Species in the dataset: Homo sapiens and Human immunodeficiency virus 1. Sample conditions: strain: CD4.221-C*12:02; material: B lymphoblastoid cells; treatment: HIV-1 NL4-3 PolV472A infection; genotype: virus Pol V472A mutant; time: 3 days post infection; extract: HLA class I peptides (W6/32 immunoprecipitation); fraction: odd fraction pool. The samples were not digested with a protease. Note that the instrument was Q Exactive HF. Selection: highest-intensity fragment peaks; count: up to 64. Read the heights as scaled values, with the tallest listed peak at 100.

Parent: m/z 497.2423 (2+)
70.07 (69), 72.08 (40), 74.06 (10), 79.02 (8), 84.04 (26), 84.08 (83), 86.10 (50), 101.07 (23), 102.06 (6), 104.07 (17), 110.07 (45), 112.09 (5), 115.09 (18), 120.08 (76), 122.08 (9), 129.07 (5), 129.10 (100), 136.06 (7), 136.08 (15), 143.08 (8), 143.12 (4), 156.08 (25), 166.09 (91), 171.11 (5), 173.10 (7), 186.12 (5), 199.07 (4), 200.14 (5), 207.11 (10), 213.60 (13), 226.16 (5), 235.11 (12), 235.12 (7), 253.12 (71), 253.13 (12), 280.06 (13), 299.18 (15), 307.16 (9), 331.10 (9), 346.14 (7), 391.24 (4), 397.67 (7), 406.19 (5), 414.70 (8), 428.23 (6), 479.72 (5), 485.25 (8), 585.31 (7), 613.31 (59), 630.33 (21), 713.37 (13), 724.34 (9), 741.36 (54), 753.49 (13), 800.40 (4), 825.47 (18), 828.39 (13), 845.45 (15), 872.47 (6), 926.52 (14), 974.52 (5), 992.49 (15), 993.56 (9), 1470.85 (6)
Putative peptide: AAREGQQSF
Confidence in the match: 99%
Next best: none
Modifications: none
Chemical formula: C41H64N14O15
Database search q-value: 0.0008
Protein: E3 ubiquitin-protein ligase TRIP12 (TRIP12, Q14669)
Residues the ladder does not order: none
What each peak is: [(84.04, "imm(E-H2O)"), (101.07, "imm(Q)"), (102.06, "imm(E)"), (112.09, "imm(R-NH3)"), (115.09, "a2"), (120.08, "imm(F)"), (143.08, "b2"), (166.09, "y1"), (235.11, "y2-H2O"), (253.12, "y2"), (299.18, "b3"), (307.16, "b6^2+"), (406.19, "b8-NH3^2+"), (414.70, "b8^2+"), (428.23, "b4"), (485.25, "b5"), (585.31, "a6"), (613.31, "b6"), (713.37, "a7"), (724.34, "b7-NH3"), (741.36, "b7"), (800.40, "a8"), (828.39, "b8")]